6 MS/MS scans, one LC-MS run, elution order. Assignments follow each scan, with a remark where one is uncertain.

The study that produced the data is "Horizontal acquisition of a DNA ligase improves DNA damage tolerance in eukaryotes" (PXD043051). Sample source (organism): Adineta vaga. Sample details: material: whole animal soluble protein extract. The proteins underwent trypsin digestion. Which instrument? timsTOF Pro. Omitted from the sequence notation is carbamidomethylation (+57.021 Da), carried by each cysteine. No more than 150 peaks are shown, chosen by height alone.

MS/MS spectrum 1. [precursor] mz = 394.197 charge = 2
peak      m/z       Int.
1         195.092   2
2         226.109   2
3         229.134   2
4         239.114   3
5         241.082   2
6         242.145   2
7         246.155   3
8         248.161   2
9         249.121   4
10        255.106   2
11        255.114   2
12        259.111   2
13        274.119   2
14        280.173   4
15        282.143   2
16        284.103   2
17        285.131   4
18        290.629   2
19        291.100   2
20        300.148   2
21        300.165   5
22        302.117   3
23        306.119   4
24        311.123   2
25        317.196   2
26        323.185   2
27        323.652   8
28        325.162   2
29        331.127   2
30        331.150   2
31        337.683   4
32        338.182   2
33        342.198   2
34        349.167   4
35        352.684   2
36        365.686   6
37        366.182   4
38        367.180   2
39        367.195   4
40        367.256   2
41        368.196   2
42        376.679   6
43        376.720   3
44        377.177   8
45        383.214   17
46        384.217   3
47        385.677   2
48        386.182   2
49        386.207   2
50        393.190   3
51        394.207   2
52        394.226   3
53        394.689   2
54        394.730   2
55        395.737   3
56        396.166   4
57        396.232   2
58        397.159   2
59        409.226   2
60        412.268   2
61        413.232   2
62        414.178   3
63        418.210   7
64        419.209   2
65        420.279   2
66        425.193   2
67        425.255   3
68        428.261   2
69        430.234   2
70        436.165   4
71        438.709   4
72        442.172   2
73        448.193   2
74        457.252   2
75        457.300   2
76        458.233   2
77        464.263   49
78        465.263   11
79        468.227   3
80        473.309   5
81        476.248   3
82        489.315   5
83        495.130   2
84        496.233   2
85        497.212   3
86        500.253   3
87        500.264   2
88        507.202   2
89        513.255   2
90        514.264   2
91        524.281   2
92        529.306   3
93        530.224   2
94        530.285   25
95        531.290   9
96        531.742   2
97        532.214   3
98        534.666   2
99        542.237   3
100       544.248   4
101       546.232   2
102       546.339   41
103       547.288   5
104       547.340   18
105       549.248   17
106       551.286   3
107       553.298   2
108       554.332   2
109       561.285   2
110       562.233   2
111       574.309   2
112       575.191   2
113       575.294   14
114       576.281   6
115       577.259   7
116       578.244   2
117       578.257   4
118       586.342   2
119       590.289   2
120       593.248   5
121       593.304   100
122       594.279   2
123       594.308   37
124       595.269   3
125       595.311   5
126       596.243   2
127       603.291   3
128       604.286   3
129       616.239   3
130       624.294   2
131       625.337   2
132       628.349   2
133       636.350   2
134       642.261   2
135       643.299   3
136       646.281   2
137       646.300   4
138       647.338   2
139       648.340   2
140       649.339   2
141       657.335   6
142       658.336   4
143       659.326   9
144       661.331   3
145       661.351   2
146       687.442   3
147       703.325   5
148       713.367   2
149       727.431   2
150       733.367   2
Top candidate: no peptide assigned

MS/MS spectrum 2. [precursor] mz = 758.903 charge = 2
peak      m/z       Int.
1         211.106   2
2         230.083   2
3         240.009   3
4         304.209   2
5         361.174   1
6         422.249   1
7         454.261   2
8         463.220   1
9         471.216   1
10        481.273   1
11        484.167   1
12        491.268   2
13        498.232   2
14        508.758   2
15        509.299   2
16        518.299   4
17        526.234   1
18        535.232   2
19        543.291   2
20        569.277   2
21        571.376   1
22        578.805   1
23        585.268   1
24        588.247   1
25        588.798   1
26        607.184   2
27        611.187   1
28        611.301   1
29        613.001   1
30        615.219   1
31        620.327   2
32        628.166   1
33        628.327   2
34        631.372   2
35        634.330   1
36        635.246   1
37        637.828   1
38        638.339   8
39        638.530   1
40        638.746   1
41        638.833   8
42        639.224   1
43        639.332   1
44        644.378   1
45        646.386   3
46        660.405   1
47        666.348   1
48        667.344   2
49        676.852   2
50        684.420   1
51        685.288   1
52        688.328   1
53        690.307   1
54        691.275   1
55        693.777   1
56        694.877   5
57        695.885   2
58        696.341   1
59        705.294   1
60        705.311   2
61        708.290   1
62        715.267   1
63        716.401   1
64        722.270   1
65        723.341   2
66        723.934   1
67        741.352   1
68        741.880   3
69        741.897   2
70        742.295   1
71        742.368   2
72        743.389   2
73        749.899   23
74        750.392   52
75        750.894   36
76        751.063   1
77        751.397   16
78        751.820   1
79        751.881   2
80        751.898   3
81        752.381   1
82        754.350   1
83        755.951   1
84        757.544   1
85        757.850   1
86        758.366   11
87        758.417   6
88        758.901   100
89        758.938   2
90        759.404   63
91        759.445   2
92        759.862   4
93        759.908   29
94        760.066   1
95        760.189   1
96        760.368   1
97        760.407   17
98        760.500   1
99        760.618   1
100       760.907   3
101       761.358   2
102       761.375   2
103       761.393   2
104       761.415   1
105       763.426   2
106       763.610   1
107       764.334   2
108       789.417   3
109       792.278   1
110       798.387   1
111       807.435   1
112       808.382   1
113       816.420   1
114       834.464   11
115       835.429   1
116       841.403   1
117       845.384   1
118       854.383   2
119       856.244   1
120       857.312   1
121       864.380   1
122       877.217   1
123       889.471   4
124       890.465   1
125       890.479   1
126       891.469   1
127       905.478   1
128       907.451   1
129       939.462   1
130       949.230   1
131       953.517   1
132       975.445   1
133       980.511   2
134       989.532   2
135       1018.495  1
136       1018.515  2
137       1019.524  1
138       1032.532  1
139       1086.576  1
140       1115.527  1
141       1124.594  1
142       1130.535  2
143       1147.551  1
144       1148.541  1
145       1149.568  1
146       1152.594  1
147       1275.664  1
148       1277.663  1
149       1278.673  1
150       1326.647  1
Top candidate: QLKEEQDKTIER
Match confidence: very likely
Other possibilities: -
Calculated monoisotopic mass: 1515.7893 Da | Intensity explained: 63% | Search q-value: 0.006
Peak labels:
* 481.27 = b4-H2O
* 518.30 = y4
* 611.30 = b5-NH3
* 628.33 = b5
* 638.34 = y10++
* 646.39 = y5
* 694.88 = y11++
* 749.90 = precursor-H2O++
* 750.39 = precursor-NH3++
* 750.89 = precursor-NH3++ 13C
* 751.40 = precursor-NH3++ 13C2
* 751.90 = precursor-NH3++ 13C3
* 758.90 = precursor++
* 759.40 = precursor++ 13C
* 759.91 = precursor++ 13C2
* 854.38 = b7-NH3
* 889.47 = y7
* 890.48 = y7 13C
* 1018.52 = y8
* 1019.52 = y8 13C
* 1130.54 = y9-NH3
* 1147.55 = y9
* 1275.66 = y10

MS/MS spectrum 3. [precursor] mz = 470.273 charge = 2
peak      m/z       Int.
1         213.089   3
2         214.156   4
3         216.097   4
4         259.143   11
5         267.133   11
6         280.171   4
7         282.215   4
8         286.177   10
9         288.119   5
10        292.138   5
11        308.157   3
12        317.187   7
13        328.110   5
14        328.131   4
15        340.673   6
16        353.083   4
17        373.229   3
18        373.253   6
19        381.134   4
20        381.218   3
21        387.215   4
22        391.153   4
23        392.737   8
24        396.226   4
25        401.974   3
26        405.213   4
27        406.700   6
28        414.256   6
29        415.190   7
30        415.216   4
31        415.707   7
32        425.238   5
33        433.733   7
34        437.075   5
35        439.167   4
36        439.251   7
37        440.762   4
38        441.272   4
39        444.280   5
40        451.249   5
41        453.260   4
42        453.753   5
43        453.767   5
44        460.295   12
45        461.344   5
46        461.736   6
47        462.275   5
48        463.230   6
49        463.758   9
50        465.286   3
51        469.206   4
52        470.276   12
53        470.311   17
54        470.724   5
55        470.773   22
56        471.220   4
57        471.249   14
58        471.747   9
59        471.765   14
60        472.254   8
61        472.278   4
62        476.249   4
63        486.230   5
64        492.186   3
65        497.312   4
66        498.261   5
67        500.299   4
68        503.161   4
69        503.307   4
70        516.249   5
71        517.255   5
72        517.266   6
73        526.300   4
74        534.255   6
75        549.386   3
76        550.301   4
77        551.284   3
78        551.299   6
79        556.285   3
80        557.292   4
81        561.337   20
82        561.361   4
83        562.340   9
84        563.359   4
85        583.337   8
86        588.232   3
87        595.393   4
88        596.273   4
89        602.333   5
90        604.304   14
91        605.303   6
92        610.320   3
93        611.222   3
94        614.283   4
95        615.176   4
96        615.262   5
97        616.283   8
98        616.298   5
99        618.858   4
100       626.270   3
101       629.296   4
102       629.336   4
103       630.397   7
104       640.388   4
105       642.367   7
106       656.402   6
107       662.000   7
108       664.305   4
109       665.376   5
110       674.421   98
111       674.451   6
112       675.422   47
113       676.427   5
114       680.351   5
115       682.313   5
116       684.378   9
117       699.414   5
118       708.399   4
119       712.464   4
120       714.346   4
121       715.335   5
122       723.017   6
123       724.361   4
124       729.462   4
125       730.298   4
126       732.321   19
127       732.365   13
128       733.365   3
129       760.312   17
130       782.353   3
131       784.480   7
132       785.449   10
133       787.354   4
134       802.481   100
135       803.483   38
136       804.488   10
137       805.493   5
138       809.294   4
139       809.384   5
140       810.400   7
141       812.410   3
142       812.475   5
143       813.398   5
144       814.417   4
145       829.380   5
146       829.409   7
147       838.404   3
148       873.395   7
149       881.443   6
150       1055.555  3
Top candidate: HQITAITR
Match confidence: very likely
Other possibilities: -
Calculated monoisotopic mass: 938.5298 Da | Intensity explained: 35% | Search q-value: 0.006
Peak labels:
* 259.14 = y2-NH3
* 286.18 = int. ITA
* 392.74 = y7-H2O++
* 460.30 = y4
* 463.23 = b4-NH3
* 470.28 = precursor++
* 551.30 = b5
* 561.34 = y5
* 562.34 = y5 13C
* 674.42 = y6
* 675.42 = y6 13C
* 676.43 = y6 13C2
* 785.45 = y7-NH3
* 802.48 = y7
* 803.48 = y7 13C
* 804.49 = y7 13C2
* 805.49 = y7 13C3

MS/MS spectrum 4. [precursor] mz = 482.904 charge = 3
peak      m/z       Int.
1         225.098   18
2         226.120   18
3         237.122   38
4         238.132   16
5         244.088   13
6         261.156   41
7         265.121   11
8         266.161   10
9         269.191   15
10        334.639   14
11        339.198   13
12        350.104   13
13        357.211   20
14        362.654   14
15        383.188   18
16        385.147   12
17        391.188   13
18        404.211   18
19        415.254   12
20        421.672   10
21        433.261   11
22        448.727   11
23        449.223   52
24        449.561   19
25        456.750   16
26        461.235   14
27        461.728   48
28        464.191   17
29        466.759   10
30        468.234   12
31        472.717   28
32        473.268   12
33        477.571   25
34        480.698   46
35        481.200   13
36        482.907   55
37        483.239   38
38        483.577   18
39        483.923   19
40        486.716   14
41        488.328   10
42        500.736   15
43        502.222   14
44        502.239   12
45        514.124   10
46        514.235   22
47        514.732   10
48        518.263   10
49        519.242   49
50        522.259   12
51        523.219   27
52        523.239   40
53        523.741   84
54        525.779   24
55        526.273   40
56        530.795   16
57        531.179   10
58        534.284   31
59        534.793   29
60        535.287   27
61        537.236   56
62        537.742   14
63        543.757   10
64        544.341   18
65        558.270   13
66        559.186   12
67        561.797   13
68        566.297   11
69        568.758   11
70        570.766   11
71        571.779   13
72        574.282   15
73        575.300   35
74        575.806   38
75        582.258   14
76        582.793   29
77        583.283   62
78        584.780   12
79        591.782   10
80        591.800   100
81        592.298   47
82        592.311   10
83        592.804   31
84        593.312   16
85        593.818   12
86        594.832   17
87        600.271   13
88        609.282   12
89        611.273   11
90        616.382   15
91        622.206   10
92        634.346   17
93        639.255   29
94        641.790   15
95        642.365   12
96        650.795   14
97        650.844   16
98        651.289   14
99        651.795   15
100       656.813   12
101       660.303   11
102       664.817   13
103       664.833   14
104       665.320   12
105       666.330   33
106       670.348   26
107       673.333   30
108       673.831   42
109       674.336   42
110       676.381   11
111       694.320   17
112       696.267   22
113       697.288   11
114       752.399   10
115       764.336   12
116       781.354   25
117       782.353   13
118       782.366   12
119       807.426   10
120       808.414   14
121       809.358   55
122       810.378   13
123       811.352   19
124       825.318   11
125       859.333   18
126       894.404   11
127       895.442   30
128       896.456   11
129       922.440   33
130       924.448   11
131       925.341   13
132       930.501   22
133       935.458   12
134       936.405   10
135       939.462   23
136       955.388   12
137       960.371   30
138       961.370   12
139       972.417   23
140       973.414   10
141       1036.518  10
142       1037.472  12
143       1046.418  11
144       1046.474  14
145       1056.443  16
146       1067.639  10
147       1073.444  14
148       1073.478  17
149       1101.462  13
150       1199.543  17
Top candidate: unknown

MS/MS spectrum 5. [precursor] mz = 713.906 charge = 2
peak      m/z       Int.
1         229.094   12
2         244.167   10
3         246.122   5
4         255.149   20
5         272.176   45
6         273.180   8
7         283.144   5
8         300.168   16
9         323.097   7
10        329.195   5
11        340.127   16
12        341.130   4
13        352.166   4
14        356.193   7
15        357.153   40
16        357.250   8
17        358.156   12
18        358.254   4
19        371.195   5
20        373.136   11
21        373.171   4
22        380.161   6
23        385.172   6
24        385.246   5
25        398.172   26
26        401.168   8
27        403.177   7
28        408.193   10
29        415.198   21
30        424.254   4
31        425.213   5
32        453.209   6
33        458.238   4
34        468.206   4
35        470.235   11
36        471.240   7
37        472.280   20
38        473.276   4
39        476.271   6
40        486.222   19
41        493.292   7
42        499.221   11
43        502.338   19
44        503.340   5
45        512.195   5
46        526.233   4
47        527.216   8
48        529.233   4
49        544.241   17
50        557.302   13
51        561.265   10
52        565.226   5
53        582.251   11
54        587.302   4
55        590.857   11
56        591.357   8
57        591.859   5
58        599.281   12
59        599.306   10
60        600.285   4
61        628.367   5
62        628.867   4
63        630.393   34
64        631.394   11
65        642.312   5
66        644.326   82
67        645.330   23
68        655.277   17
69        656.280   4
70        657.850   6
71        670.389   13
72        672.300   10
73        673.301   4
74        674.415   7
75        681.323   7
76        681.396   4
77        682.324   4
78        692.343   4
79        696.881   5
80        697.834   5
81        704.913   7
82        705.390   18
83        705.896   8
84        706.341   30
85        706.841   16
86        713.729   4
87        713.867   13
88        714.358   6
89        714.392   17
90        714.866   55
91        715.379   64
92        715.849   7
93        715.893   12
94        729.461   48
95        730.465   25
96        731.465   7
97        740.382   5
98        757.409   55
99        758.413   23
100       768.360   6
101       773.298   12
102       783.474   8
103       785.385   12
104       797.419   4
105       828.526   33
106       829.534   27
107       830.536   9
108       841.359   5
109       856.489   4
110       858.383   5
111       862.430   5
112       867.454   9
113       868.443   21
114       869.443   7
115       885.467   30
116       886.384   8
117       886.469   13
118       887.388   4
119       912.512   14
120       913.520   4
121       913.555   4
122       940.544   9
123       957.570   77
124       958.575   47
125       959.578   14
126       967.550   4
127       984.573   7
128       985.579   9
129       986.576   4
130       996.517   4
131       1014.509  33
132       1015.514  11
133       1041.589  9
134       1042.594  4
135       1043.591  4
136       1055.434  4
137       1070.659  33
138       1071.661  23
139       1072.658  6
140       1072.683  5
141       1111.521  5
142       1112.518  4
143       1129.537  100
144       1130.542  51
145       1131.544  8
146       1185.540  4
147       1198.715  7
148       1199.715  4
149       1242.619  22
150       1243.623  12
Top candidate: NNQIEVVQTLLR
Match confidence: near certain
Other possibilities: -
Calculated monoisotopic mass: 1425.7940 Da | Intensity explained: 32% | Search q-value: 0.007
Peak labels:
* 229.09 = b2
* 340.13 = b3-NH3
* 341.13 = b3-NH3 13C
* 356.19 = int. NQI
* 357.15 = b3
* 358.16 = b3 13C
* 371.20 = int. QIE
* 453.21 = b4-NH3
* 470.24 = b4
* 471.24 = b4 13C
* 502.34 = y4
* 503.34 = y4 13C
* 582.25 = b5-NH3
* 590.86 = y10-H2O++
* 591.36 = y10-H2O++ 13C
* 591.86 = y10-H2O++ 13C2
* 599.28 = b5
* 600.29 = b5 13C
* 630.39 = y5
* 631.39 = y5 13C
* 681.32 = b6-NH3
* 682.32 = b6-NH3 13C
* 705.39 = precursor-NH3++
* 705.90 = precursor-NH3++ 13C
* 729.46 = y6
* 730.47 = y6 13C
* 731.47 = y6 13C2
* 797.42 = b7
* 828.53 = y7
* 829.53 = y7 13C
* 830.54 = y7 13C2
* 940.54 = y8-NH3
* 957.57 = y8
* 958.58 = y8 13C
* 959.58 = y8 13C2
* 1070.66 = y9
* 1071.66 = y9 13C
* 1072.66 = y9 13C2
* 1198.72 = y10
* 1199.72 = y10 13C

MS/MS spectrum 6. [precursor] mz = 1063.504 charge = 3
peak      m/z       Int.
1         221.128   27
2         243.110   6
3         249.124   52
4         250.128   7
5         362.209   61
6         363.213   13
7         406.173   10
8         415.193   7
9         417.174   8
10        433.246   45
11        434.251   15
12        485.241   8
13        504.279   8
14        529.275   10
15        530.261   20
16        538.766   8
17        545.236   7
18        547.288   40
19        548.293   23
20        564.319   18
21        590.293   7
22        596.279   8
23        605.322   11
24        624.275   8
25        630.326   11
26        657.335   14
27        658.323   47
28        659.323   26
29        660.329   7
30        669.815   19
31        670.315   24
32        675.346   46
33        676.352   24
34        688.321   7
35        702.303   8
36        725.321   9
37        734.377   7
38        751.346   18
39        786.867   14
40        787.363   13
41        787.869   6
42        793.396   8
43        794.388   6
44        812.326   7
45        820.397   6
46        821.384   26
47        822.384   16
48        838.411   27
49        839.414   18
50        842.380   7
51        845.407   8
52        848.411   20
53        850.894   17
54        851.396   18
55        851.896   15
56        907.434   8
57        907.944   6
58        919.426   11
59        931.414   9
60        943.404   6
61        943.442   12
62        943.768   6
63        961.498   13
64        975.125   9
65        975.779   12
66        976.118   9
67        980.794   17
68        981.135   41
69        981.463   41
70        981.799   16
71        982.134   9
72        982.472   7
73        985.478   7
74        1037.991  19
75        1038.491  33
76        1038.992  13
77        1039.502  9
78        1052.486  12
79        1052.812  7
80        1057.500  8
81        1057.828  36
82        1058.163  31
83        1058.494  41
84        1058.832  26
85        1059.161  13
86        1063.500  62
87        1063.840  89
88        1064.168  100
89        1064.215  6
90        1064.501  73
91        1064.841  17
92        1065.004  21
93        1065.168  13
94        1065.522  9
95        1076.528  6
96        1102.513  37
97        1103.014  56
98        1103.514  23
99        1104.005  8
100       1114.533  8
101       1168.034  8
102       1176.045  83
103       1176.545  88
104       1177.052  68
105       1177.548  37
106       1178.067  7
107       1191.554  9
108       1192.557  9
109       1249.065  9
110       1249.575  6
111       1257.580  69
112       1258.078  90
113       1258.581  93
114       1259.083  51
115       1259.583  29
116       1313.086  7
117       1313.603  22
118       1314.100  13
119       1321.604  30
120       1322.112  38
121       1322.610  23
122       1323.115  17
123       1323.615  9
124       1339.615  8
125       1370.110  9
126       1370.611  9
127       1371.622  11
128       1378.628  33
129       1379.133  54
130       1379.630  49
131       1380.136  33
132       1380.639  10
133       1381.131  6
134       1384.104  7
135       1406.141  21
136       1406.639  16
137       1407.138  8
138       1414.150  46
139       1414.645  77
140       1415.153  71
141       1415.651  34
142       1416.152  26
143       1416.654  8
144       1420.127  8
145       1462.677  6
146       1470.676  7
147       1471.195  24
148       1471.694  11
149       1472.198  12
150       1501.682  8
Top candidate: no reliable match